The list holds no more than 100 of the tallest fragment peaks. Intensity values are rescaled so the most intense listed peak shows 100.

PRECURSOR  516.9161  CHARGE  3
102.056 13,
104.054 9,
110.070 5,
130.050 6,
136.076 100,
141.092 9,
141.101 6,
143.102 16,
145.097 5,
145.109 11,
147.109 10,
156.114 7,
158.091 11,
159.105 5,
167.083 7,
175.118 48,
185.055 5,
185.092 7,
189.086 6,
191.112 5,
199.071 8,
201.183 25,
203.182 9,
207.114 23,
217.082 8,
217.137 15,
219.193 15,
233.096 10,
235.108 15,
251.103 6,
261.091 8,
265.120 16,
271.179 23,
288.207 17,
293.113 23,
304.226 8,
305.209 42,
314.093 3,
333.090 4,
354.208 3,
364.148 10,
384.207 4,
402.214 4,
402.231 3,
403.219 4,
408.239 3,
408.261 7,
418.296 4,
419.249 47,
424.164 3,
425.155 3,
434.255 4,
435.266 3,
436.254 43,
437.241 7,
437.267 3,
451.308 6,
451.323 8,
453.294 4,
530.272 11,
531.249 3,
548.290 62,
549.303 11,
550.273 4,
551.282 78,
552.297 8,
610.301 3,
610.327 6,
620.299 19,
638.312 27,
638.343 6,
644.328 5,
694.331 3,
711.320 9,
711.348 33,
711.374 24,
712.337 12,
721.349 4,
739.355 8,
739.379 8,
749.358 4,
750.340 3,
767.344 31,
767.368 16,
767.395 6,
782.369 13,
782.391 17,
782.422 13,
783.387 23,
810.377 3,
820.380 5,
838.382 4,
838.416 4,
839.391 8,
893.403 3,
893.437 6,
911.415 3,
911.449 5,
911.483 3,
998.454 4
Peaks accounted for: 175.118 = y1 +R, 288.207 = y2 +L, 419.249 = y3 +M, 548.290 = y4 +E, 711.348 = y5 +Y, 782.391 = y6 +A, 911.415 = y7 +E, 998.454 = y8 +S, 436.254 = b1 +[+304.2054]-M, 551.282 = b2 +D, 638.312 = b3 +S, 767.344 = b4 +E, 838.382 = b5 +A, 158.091 = y1-17, 271.179 = y2-17, 402.214 = y3-17, 530.272 = y4-18, 694.331 = y5-17, 893.403 = y7-18, 620.299 = b3-18, 749.358 = b4-18, 820.380 = b5-18, 408.261 = a1, 610.327 = a3, 739.355 = a4, 189.086 = SE-28 internal, 199.071 = SE-18 internal, 207.114 = AY-28 internal, 217.082 = SE internal, 233.096 = EM-28 internal, 235.108 = AY internal, 261.091 = EM internal, 265.120 = YE-28 internal, 293.113 = YE internal, 364.148 = EAY internal, 102.056 = imm E, 104.054 = imm M, 136.076 = imm Y
Leading candidate: [+304.2054]-MDSEAYEMLR
P(correct): 0.99
PTMs: an iTRAQ 8-plex tag on the N-terminus
Formula: C58[13C]7H105N16[15N]O22S2
Precursor error: -0.1 ppm
Share of listed intensity explained: 61%
Backbone bonds with an ion: 9 of 9
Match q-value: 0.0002
Order taken from the database: none

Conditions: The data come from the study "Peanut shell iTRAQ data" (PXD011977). This sample is of Arachis hypogaea origin. Digestion of the proteins employed trypsin. What were the spectra measured on? TripleTOF 5600.